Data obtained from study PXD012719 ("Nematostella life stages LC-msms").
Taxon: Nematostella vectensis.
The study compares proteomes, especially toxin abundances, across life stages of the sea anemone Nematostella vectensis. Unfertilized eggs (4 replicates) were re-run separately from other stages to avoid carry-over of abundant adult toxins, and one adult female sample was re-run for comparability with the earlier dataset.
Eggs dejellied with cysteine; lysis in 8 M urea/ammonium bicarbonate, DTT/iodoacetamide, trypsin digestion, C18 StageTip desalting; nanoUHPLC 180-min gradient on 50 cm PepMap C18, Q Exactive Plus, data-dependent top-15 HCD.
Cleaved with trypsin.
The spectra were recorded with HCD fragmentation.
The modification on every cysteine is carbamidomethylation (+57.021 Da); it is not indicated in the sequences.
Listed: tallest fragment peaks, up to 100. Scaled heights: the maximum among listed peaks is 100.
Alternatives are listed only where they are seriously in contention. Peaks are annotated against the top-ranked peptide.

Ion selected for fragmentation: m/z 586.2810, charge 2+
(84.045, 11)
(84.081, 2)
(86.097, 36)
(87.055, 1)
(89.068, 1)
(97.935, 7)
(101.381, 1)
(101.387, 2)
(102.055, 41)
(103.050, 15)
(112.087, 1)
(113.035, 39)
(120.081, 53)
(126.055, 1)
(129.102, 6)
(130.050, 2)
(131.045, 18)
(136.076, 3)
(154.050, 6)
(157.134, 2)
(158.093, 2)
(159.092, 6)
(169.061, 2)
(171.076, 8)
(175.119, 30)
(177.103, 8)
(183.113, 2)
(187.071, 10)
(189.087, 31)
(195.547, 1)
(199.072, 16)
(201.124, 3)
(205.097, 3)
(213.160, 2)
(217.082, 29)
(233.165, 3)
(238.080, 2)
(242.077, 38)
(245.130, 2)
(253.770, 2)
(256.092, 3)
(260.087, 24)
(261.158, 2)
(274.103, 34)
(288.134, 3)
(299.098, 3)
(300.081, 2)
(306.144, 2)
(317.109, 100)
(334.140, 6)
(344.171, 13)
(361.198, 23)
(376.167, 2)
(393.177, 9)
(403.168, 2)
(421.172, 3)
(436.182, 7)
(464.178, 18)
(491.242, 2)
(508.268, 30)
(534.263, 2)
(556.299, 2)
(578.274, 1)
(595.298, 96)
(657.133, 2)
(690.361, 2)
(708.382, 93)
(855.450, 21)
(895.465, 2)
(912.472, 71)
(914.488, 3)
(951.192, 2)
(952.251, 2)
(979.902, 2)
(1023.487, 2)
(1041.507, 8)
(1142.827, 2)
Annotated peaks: 317.109 is b3 | 595.298 is y4 | 708.382 is y5 | 912.472 is y7 | 120.081 is immonium F | 102.055 is immonium E | 242.077 is b2-H2O | 86.097 is immonium L/I | 175.119 is y1 | 508.268 is y3 | 260.087 is b2 | 361.198 is y2 | 855.450 is y6 | 131.045 is b1 | 464.178 is b4 | 103.050 is a1 | 344.171 is y2-NH3 | 84.045 is immonium E-H2O | 187.071 is EG internal | 1041.507 is y8 | 177.103 is GF-CO internal | 436.182 is a4 | 159.092 is immonium W | 334.140 is EGF internal | 299.098 is b3-H2O | 205.097 is GF internal | 201.124 is LS internal | 233.165 is FL-CO internal | 491.242 is y3-NH3 | 183.113 is LS-H2O internal | 261.158 is FL internal | 169.061 is EG-H2O internal | 158.093 is y1-NH3 | 578.274 is y4-NH3 | 112.087 is immonium R-NH3
Candidate: (carb)-SEGFLSFWR [highly likely, 90%]
Modifications: carbamylation on the N-terminus; Source protein: ADP/ATP translocase (NEMVEDRAFT_v1g239511, A7RN38); Organism: Nematostella vectensis; Precursor neutral mass: 1170.547 Da